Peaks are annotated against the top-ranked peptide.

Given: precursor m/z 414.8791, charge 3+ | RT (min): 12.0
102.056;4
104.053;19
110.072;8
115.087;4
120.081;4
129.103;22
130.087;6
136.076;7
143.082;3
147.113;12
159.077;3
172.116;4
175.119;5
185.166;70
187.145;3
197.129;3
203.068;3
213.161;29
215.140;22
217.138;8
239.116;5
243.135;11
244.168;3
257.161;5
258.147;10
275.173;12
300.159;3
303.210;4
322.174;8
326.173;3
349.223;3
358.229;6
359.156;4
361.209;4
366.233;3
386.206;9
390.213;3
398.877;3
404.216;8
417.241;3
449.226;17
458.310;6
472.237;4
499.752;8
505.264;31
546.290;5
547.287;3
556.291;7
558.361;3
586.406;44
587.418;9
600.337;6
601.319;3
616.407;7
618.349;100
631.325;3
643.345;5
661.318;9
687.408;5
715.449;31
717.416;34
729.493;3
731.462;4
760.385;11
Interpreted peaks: 147.11 = y(1) +K | 546.29 = y(5) | 661.32 = y(6) +D | 760.39 = y(7) +V | 449.23 = y(8)^2+ +H | 499.75 = y(9)^2+ +T | 556.29 = y(10)^2+ +L | 129.10 = y(1)-18 | 130.09 = y(1)-17 | 547.29 = y(10)-18^2+ | 217.14 = a(2) | 102.06 = imm(E) | 104.05 = imm(M) | 110.07 = imm(H)
Best match: MLTHVDENGVK
Reliability: very high, 99%
Next best: none
Modifications: none
Chemical formula: C52H87N15O18S
Monoisotopic mass: 1241.6074 Da
Error: +6.5 ppm
Matched intensity: 20%
Bonds covered: 7 of 10
Residues whose order the peaks leave open: E7-V10
Probably co-isolated: IVITEQK, charge 2, m/z 415.76; its peaks: 213.16 = b(2) | 275.17 = y(2) | 404.22 = y(3) | 505.26 = y(4) | 618.35 = y(5) | 717.42 = y(6)

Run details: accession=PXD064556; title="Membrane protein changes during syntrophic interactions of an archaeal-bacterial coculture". Species listed for the study: Nitratidesulfovibrio vulgaris str. Hildenborough and Methanococcus maripaludis S2. Conditions of this sample: material: whole cells; medium: CCMA medium, anaerobic, 37 °C; time: stationary phase. Digestion enzyme: trypsin. The peptide ions were fragmented by HCD; the mass spectrometer was Orbitrap Exploris 480.